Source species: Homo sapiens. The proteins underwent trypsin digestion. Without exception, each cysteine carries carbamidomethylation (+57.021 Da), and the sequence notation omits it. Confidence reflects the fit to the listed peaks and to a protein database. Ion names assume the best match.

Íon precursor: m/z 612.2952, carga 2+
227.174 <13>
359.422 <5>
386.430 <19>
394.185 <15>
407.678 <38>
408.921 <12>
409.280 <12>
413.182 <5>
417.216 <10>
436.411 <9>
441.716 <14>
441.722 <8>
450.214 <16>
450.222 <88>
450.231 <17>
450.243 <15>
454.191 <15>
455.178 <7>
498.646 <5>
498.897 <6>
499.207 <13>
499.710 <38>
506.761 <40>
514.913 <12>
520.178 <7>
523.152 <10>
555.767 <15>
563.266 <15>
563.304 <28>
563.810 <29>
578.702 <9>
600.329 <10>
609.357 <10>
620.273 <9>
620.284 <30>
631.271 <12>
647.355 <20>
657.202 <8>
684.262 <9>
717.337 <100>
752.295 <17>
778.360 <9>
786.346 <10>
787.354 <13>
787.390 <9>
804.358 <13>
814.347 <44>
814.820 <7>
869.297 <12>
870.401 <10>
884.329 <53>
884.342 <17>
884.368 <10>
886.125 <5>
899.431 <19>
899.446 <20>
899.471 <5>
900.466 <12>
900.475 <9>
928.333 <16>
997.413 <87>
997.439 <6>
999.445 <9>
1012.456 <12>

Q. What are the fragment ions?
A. 620.284 y5; 717.337 y6 +P; 884.329 y7 +S[Phospho]; 997.413 y8 +L; 499.207 y8++; 227.174 b2 +LI; 786.346 y7-H3PO4; 899.446 y8-H3PO4; 450.222 y8-H3PO4++; 506.761 y9-H3PO4++; 409.280 b4-H3PO4; 563.304 precursor-H3PO4++; 563.810 precursor-H3PO4++ isotope

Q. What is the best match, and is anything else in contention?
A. LILS[Phospho]PDMQAR (99%)

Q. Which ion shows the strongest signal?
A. At m/z 717.337: y6, corresponding to the last 6 residues (PDMQAR), charge 1+.

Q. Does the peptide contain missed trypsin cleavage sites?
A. Zero missed sites.

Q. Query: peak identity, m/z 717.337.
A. That peak, m/z 717.337, is y6: the last 6 residues (PDMQAR), charge 1+.